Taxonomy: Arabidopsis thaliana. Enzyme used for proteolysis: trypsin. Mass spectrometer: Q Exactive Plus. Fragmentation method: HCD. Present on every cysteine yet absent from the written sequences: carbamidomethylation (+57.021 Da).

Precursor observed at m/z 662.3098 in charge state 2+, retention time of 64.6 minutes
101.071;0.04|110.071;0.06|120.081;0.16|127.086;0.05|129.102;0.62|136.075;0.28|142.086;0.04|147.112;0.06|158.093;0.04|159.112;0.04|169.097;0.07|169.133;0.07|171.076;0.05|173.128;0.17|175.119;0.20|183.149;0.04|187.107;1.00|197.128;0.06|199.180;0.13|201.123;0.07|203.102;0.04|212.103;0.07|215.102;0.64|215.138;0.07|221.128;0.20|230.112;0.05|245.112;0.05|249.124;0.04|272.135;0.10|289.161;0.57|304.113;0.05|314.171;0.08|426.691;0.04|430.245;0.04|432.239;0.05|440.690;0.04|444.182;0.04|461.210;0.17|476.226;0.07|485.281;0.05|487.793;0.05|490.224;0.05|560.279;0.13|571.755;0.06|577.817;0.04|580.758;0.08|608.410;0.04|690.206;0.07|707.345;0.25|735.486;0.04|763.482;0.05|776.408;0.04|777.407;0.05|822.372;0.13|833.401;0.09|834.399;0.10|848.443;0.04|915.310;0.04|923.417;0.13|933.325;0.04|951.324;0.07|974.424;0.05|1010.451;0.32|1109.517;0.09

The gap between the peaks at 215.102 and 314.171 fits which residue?
A gap of 99.069 fits valine (V), residue mass 99.068.

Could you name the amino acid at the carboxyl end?
Residue: arginine (R).

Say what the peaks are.
175.119	y1 +R
289.161	y2 +N
461.210	y4 +GD
560.279	y5 +V
707.345	y6 +F
822.372	y7 +D
923.417	y8 +T
1010.451	y9 +S
1109.517	y10 +V
215.102	b2 +DV
314.171	b3 +V
158.093	y1-NH3
272.135	y2-NH3
444.182	y4-NH3
187.107	a2
304.113	int(STD)
120.081	immonium F

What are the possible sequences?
{"DVVSTDFVGDNR": "almost certain"}